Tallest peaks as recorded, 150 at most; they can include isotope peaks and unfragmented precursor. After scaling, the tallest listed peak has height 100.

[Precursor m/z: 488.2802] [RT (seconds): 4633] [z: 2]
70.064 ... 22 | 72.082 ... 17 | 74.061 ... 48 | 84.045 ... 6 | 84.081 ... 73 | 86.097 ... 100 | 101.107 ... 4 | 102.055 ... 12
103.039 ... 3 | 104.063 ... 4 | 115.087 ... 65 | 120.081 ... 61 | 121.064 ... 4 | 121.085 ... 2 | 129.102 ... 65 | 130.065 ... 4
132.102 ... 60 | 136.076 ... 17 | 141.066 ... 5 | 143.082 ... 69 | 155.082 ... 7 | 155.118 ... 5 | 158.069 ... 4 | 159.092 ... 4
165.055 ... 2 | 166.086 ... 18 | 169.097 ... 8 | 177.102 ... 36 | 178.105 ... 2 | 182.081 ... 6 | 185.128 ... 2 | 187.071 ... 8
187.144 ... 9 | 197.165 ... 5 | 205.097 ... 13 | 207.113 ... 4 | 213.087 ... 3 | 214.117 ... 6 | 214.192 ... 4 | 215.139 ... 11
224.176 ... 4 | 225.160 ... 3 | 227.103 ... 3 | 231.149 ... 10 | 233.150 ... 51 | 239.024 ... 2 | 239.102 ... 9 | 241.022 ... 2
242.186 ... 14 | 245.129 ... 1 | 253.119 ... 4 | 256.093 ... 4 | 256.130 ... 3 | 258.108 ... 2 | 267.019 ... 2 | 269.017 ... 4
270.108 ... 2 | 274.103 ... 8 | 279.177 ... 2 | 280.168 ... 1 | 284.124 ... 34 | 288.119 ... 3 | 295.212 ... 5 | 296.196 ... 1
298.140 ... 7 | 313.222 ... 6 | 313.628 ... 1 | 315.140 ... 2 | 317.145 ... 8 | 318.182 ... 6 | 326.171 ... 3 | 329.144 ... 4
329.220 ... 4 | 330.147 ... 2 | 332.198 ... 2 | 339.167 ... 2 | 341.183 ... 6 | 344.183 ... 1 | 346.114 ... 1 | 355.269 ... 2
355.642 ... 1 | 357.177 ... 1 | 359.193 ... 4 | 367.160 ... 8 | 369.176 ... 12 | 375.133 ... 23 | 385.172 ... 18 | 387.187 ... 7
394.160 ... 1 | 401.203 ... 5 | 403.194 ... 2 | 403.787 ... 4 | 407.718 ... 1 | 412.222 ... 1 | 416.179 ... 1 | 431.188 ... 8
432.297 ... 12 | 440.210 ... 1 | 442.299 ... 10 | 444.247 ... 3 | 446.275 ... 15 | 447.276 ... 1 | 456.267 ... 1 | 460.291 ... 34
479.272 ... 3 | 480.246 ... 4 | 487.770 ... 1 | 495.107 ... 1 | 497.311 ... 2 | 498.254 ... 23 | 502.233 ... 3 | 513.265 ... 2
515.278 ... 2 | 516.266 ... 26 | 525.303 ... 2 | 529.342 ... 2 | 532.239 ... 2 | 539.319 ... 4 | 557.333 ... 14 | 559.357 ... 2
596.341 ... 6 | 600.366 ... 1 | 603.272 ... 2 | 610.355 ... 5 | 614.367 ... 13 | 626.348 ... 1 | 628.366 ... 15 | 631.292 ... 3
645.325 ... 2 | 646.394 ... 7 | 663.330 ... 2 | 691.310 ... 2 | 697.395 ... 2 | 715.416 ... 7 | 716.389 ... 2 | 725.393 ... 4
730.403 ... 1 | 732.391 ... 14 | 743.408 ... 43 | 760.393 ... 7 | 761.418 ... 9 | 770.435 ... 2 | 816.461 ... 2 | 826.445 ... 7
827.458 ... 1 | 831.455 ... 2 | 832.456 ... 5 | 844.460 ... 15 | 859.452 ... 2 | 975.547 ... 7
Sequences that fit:
1. KLAFPGETL (confidence 99%)
Modifications: none
Elemental formula: C46H74N10O13
Calculated mass: 974.5437 Da
Precursor error: +2.2 ppm
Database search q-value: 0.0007
Observed mass: 974.546 Da
Order taken from the database: K1-L2
Fragment matches:
- 70.064: P immonium
- 74.061: T immonium
- 84.045: E-H2O immonium
- 84.081: K-NH3 immonium
- 86.097: L/I immonium
- 101.107: a1
- 102.055: E immonium
- 120.081: F immonium
- 121.085: F immonium iso1
- 132.102: y1
- 214.192: a2
- 215.139: y2-H2O
- 224.176: b2-H2O
- 225.160: b2-NH3
- 233.150: y2
- 242.186: b2
- 270.108: internal-GET-H2O
- 279.177: b5++
- 284.124: internal-PGE
- 288.119: internal-GET
- 295.212: b3-H2O
- 296.196: b3-NH3
- 313.222: b3
- 332.198: internal-LAF
- 344.183: y3-H2O
- 385.172: internal-PGET
- 401.203: y4-H2O
- 432.297: a4
- 460.291: b4
- 479.272: prec-H2O++
- 498.254: y5-H2O
- 516.266: y5
- 614.367: b6
- 645.325: y6-H2O
- 663.330: y6
- 715.416: a7
- 725.393: b7-H2O
- 743.408: b7
- 816.461: a8
- 826.445: b8-H2O
- 844.460: b8
- 975.547: prec
Apparently also in the isolation window: AAADSIKIW, 2+, precursor 487.77. Ions: b2 143.082, y1 205.097, b3 214.117, y2 318.182, b4 329.144, b5 416.179, y3 446.275, y4 559.357, y5 646.394, y6 761.418, y7 832.456

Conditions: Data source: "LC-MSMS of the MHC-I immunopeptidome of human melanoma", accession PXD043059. The origin of the sample is Homo sapiens. Experimental condition: extract: MHC class I immunoprecipitated peptides. Sample preparation did not include digestion with a protease. Which instrument? orbitrap.